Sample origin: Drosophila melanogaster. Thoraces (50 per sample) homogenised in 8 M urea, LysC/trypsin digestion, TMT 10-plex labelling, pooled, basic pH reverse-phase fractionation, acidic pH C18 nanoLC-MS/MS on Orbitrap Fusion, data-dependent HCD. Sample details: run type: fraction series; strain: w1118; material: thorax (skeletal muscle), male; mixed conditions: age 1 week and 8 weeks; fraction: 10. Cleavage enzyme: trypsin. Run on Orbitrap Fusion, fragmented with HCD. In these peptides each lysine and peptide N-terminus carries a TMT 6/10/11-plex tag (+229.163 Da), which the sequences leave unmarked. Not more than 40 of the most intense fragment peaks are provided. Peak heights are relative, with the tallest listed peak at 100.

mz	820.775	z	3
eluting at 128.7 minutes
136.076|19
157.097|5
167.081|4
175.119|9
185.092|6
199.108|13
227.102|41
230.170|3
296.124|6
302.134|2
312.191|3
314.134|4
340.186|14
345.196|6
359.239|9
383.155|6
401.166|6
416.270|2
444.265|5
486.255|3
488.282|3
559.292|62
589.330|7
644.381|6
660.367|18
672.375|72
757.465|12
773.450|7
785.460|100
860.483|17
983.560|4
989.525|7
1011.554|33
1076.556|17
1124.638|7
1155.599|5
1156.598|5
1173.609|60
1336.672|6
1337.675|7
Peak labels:
* 175.119 = y1
* 359.239 = y3
* 488.282 = y4
* 589.330 = y5
* 660.367 = y6
* 773.450 = y7
* 860.483 = y8
* 989.525 = y9
* 1076.556 = y10
* 1173.609 = y11
* 1336.672 = y12
* 345.196 = b1
* 444.265 = b2
* 559.292 = b3
* 672.375 = b4
* 785.460 = b5
* 1011.554 = b7
* 1124.638 = b8
* 1155.599 = y11-H2O
* 416.270 = a2
* 644.381 = a4
* 757.465 = a5
* 983.560 = a7
* 157.097 = internal-PS-CO
* 167.081 = internal-PS-H2O
* 185.092 = internal-PS
* 199.108 = internal-PE-CO
* 227.102 = internal-PE
* 296.124 = internal-PSE-H2O
* 302.134 = internal-ATE
* 314.134 = internal-PSE
* 340.186 = internal-LPE
* 401.166 = internal-PSES
* 136.076 = Y immonium
* 230.170 = whole tag
* 1156.598 = y11-H2O 13C
* 1337.675 = y12 13C
Plausible peptides:
1) DVDLLPELYPSESIATEALR (99%)
Modifications: only the fixed ones
Elemental formula: C107[13C]4H179N24[15N]O37
Matched intensity: 98%
Cleavages seen: 17 of 19
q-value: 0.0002